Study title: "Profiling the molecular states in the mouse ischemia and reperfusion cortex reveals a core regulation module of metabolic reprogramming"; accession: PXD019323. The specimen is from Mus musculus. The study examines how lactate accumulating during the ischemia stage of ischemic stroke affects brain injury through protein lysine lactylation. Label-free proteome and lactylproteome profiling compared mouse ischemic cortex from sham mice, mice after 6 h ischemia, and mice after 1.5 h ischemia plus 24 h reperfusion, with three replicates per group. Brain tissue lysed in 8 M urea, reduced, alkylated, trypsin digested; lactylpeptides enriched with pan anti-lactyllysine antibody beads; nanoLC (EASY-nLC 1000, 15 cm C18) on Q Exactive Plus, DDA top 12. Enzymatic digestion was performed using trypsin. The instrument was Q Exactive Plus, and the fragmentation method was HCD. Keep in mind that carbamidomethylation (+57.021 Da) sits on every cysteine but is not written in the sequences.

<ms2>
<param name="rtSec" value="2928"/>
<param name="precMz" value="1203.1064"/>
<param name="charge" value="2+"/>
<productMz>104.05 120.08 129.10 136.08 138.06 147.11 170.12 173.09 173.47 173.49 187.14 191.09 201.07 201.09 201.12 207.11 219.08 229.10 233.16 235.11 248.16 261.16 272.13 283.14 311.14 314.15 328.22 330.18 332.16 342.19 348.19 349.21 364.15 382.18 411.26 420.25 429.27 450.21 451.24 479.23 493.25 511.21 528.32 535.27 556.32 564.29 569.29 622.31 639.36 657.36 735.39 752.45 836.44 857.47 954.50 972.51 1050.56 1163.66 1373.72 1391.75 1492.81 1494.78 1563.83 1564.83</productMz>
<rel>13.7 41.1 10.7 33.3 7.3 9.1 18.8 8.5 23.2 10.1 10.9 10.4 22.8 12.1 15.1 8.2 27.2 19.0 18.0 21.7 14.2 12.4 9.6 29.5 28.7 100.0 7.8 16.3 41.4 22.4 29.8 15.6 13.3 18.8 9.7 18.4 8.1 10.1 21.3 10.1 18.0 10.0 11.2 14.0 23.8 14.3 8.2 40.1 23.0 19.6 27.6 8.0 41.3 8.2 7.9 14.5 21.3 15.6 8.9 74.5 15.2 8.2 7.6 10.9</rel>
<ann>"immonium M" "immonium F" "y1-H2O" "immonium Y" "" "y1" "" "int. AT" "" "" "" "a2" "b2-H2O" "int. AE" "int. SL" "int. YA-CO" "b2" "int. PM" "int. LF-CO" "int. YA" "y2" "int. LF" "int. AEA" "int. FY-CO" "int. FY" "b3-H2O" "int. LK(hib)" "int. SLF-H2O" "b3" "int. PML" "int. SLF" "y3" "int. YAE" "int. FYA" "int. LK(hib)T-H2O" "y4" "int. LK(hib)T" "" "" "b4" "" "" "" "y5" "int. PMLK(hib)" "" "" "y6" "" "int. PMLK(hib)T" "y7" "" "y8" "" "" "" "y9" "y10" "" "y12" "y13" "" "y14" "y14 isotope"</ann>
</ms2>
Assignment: MSLFYAEATPMLK(hib)TLSDATTK (90%)
Modifications: hydroxyisobutyrylation on K13; Theoretical neutral mass: 2404.1906 Da; Precursor error: +3.2 ppm; Intensity explained: 80%; Protein match: CYFIP-related Rac1 interactor B (Cyrib, Q921M7); Residues: 187-207; Measured neutral mass: 2404.198 Da